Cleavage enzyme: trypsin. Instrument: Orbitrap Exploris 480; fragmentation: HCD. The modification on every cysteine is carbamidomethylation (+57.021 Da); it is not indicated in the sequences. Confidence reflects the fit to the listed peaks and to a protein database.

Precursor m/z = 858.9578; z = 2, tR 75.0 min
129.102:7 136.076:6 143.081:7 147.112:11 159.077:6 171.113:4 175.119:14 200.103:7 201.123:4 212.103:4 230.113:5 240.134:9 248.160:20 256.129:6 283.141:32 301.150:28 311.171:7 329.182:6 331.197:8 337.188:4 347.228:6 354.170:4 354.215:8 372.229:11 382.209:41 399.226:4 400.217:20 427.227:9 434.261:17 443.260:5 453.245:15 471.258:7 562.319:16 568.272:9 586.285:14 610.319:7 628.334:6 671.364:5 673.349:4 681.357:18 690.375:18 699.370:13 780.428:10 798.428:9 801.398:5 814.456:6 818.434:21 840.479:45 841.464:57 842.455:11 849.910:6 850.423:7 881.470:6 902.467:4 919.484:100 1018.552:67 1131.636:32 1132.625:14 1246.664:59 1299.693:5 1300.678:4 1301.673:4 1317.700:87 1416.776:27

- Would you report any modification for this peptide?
  Negative.

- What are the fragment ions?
    919.484 y(8)
  1317.700 y(12)
  1018.552 y(9)
  1246.664 y(11)
  382.209 b(5)-H2O
  283.141 b(4)-H2O
  1131.636 y(10)
  301.150 b(4)
  1416.776 y(13)
  818.434 y(7)
  248.160 y(2)
  400.217 b(5)
  681.357 b(8)-H2O
  690.375 y(6)
  434.261 y(4)
  562.319 y(5)
  453.245 b(6)-H2O
  586.285 b(7)
  699.370 b(8)
  147.112 y(1)
  780.428 b(9)-H2O
  568.272 b(7)-H2O
  798.428 b(9)
  129.102 y(1)-H2O
  471.258 b(6)
  200.103 b(3)
  311.171 int. VTQ-H2O
  143.081 b(2)
  329.182 int. VTQ
  347.228 y(3)
  159.077 int. GT
  881.470 b(10)-H2O
  443.260 a(6)
  1299.693 y(12)-H2O
  230.113 int. TQ
  399.226 int. VADL
  1301.673 y(12)-NH3 iso1
  212.103 int. TQ-H2O
  1300.678 y(12)-NH3
  673.349 y(6)-NH3
  201.123 int. TV
  171.113 int. VA

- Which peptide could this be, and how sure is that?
  AAGTVADLVTQQQSVTK, probability 99%

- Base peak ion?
  At m/z 919.484: y(8), corresponding to the last 8 residues (TQQQSVTK), charge 1+.